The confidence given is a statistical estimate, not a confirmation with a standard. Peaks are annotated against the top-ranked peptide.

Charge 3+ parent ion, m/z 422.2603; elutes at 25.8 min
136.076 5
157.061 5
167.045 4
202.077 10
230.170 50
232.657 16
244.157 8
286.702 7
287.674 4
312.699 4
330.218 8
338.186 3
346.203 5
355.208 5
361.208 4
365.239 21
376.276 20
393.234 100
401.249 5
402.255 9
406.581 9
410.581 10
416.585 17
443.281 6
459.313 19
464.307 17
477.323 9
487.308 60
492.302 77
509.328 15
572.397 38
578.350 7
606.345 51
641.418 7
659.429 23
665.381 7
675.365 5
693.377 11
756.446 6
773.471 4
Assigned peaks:
ion	m/z
y1 +K(tmt)	376.28
y2 +T(-h2o)	459.31
y3 +L	572.40
y3²⁺	286.70
y4 +S	659.43
y4²⁺	330.22
y5 +N	773.47
b1 +(tmt)-Y	393.23
b2 +V	492.30
b3 +N	606.35
b4 +S	693.38
y4-H2O	641.42
y5-NH3	756.45
b4-H2O	675.37
a1	365.24
a2	464.31
a3	578.35
a4	665.38
precursor-NH3³⁺	416.59
immonium Y	136.08
tag ion	230.17
Likeliest peptide: (tmt)-YVNSLT(-h2o)K(tmt) (0.85)
PTMs: a TMT 6/10/11-plex tag on the N-terminus, dehydration on T6 and a TMT 6/10/11-plex tag on K7
Formula: C53[13C]8H99N11[15N]2O15
Calculated mass: 1263.7593 Da
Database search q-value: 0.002
Precursor neutral mass: 1263.759 Da
Order not fixed by the main ion series: none

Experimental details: The sample is from Chryseobacterium sp. P567. enzyme=trypsin. Run on Orbitrap Exploris 480, fragmented with HCD.